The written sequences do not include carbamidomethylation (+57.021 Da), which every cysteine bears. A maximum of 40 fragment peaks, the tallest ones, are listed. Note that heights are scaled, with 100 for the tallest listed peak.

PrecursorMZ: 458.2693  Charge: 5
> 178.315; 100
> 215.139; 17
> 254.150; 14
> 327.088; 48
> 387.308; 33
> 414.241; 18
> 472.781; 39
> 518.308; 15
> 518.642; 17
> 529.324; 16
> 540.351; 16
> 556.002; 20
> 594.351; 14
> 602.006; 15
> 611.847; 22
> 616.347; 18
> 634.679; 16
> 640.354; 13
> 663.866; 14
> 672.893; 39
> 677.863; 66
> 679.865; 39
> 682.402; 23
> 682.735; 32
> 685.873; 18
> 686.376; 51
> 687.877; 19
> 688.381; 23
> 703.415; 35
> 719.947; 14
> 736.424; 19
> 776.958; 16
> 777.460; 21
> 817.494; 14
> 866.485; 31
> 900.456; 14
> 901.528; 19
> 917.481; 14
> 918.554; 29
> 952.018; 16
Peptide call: IKKNGEEKLLPGLDLNHKQL (90%)
Mods: none; Theoretical neutral mass: 2286.3060 Da; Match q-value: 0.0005; Protein: Neprilysin (MME, P08473); Organism: Homo sapiens; Order not shown by the fragments: I1-K3, G5-K8, L10-D14, N16-K18, Q19-L20
Assignments: 387.308 c3; 472.781 c8++; 518.308 c14+++; 518.642 c14+++ isotope; 529.324 c9++; 556.002 c15+++; 602.006 y16+++; 616.347 z11++; 634.679 z17+++; 672.893 z12++; 682.402 c18+++; 682.735 c18+++ isotope; 736.424 z6; 776.958 c14++; 777.460 c14++ isotope

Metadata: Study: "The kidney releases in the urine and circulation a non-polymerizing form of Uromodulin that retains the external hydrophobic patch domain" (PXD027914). Taxonomy: Homo sapiens. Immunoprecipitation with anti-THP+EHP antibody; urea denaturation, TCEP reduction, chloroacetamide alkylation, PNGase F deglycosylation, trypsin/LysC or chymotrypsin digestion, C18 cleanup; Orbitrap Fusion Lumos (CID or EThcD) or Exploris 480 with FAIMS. enzyme=chymotrypsin. The peptide ions were fragmented by EThcD.